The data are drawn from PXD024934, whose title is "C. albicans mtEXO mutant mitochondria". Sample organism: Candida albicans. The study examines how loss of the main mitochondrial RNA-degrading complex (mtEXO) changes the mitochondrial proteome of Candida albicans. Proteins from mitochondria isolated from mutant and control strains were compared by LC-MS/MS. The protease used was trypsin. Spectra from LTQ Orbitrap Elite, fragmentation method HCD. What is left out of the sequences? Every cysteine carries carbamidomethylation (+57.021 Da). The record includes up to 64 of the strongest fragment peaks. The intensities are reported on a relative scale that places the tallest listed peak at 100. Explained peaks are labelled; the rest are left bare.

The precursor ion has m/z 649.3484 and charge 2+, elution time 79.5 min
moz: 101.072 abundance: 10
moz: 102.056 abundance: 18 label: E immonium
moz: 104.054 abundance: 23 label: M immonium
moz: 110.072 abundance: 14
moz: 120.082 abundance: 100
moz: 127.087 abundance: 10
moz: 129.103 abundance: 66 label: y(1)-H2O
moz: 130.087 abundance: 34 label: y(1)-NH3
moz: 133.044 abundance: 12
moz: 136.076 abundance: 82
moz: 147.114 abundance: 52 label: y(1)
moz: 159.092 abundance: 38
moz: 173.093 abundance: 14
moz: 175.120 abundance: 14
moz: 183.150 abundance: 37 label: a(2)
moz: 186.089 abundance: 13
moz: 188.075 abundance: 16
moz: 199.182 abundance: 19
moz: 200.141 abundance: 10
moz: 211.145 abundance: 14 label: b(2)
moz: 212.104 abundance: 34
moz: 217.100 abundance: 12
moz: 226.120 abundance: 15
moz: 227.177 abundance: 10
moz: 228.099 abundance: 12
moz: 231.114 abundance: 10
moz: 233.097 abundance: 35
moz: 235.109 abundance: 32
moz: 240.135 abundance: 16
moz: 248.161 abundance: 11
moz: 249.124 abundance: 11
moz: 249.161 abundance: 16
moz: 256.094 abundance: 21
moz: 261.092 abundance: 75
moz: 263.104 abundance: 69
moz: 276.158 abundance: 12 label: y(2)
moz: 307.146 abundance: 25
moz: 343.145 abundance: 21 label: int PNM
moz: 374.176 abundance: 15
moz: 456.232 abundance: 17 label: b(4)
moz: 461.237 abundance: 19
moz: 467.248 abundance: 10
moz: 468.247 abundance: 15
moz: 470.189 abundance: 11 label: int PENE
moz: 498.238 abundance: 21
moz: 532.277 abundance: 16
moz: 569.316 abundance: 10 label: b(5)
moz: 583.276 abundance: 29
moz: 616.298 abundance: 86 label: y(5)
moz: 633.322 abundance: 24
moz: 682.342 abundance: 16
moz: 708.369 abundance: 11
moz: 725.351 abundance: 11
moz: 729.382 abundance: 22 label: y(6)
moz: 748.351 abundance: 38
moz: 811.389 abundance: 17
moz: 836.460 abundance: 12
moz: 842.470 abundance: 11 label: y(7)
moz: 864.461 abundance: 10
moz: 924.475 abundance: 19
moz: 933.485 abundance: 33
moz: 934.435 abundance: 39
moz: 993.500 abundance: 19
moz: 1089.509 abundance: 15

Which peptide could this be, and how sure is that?
* LPNMLIPENEK, 99%

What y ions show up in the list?
y1, y2, y5, y6 and y7.